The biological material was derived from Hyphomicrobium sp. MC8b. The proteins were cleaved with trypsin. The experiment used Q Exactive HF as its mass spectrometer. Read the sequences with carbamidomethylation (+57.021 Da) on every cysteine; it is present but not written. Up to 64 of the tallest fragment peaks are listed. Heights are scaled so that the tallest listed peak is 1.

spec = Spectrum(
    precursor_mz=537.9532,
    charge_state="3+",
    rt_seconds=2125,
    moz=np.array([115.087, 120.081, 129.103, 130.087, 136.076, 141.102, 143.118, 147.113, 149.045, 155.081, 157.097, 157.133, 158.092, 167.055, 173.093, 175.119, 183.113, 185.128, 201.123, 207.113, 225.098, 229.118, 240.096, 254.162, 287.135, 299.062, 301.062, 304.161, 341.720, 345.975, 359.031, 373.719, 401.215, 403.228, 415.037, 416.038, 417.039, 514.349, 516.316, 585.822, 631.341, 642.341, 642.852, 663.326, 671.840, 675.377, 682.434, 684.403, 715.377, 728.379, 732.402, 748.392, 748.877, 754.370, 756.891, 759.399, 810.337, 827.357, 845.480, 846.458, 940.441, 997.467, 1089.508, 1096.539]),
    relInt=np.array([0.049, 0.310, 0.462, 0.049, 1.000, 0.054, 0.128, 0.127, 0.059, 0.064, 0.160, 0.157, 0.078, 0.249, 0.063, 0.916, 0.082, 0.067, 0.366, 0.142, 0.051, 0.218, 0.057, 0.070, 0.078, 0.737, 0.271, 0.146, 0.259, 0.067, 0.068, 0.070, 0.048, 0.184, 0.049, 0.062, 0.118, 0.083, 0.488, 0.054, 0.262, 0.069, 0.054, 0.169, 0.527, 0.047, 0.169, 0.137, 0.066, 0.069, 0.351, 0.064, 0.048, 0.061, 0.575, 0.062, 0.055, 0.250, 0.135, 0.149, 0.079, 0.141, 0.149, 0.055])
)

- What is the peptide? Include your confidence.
  VGLPRNESQDLVER (secure)

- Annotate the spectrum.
  y1 (175.119); y13 2+ (756.891); y11 2+ (671.840); y4 (516.316); a2 (129.103); y5 (631.341); y3 (403.228); y11-NH3 2+ (663.326); b2 (157.097); y9 (1089.508); y2 (304.161); y2-NH3 (287.135); y1-NH3 (158.092); y12 2+ (728.379); y6 (759.399); b10 (1096.539)

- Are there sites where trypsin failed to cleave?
  1 skipped, after R5.

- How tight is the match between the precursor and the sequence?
  We calculate m/z 537.9532, so the error is +0.1 ppm.

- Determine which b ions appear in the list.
  b2 and b10.